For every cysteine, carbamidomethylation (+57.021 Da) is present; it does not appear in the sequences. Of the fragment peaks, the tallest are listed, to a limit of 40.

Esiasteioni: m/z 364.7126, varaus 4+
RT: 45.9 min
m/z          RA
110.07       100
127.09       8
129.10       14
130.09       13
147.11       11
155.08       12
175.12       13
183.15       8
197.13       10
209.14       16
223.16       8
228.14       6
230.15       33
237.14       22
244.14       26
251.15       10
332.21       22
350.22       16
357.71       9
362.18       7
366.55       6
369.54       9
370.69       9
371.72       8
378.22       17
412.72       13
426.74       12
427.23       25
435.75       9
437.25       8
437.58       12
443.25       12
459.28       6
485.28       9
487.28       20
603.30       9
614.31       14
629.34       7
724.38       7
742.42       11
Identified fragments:
110.07	Imm-H
129.10	y1-H2O
130.09	y1-NH3
147.11	y1
209.14	a2
223.16	internal-LH-CO
228.14	internal-VQ
237.14	b2
244.14	b4(2+)
251.15	internal-LH
332.21	b3-H2O
350.22	b3
357.71	b6(2+)
366.55	b9(3+)
369.54	y9(3+)
371.72	y6(2+)
427.23	y7-NH3(2+)
435.75	y7(2+)
437.25	b11(3+)
437.58	b11(3+) iso1
459.28	a4
485.28	y8(2+)
487.28	b4
629.34	y5
742.42	y6
Proposed peptides:
- HVLHVQLNRPN(deam)K	60%
- HVLHVQLN(deam)RPNK	40%
Localization is not certain.
Source protein: Delta(3,5)-Delta(2,4)-dienoyl-CoA isomerase, mitochondrial (ECH1, Q13011); Residues: 66-77; Species: Homo sapiens; Precursor neutral mass: 1454.821 Da

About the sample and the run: The sample derives from Homo sapiens. Conditions of this sample: method: Q Exactive, LC-MS/MS. The peptides result from digestion with trypsin. MS/MS fragmentation: HCD.